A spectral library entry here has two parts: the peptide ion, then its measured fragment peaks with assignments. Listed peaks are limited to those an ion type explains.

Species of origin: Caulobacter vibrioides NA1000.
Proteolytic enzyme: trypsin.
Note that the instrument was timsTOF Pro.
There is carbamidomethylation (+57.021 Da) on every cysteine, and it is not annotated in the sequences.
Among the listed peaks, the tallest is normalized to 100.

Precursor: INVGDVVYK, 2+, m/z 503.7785
(272.124,4.95) [int. VGD]
(310.178,41.85) [y2]
(327.203,4.66) [b3]
(390.218,8.74) [y7^2]
(438.236,7.18) [y8-18^2]
(438.730,10.10) [y8-17^2]
(508.318,4.76) [y4]
(598.315,6.41) [b6]
(623.349,9.12) [y5]
(680.362,100.00) [y6]
(779.426,95.75) [y7]
(843.427,3.49) [b8-17]
(876.451,5.53) [y8-17]
(893.473,50.20) [y8]
Conf.: near certain, 99%